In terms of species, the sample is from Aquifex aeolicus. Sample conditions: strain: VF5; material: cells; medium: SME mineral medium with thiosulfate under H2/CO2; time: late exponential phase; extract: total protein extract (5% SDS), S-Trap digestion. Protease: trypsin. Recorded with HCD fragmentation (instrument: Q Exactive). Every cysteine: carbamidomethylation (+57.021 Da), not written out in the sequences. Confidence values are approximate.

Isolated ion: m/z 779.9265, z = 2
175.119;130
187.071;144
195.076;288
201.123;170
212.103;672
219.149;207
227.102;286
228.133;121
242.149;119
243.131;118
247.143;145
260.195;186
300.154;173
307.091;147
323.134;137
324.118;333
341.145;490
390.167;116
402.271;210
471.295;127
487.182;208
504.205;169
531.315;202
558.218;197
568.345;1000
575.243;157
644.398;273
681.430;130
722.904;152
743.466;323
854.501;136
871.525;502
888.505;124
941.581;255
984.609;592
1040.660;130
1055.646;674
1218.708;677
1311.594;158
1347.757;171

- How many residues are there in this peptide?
  A total of 14 residues.

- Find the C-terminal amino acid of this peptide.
  The residue is lysine (K).

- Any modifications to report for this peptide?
  The answer is no.

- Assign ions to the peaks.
  - y11, 1218.708
- y10, 1055.646
- b2, 212.103
- y9, 984.609
- y8, 871.525
- b3, 341.145
- b3-17, 324.118
- y7, 743.466
- b2-17, 195.076
- int(PE), 227.102
- y6, 644.398
- y4, 402.271
- b4-17, 487.182
- y5, 531.315
- b5-17, 558.218
- y2, 260.195
- y12, 1347.757
- b4, 504.205
- b5, 575.243
- y13(2+), 722.904
- b3-18, 323.134
- y8-17, 854.501
- int(QV), 228.133
- int(LQ), 242.149
- int(PEY), 390.167

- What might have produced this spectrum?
  NPEYALQVLEAALK, high

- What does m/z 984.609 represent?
  m/z 984.609: y9, the last 9 residues (LQVLEAALK), charge 1+.